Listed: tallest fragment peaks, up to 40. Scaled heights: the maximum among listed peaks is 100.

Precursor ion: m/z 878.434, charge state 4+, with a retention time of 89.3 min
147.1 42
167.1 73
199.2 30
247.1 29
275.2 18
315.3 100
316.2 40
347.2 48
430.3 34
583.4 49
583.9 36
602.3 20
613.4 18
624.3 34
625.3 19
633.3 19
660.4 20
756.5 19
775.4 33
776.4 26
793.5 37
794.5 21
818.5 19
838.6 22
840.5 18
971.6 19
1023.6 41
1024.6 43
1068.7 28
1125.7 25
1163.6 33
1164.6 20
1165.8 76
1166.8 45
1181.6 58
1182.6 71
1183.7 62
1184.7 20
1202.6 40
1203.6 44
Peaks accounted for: 147.1 [y1 +K] | 971.6 [y8] | 1068.7 [y9 +P] | 1165.8 [y10 +P] | 633.3 [b5] | 818.5 [b7 +GK] | 167.1 [a1] | 583.4 [y10 2+ or y5-H2O] | 1166.8 [y10 13C]
Best hit: [Carbamidomethyl]-HPPEDGKPNYLNC[Carbamidomethyl]YVYGFHPPQIEIDLLK
Estimated confidence: 30%
Other possibilities: H[Carbamidomethyl]PPEDGKPNYLNC[Carbamidomethyl]YVYGFHPPQIEIDLLK (prob. 5%); another sequence or form (prob. 65%)
The fragments leave the site open.

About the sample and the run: The protease used was trypsin. Peptide fragmentation: HCD. Fragment m/z values are accurate only to about 0.5.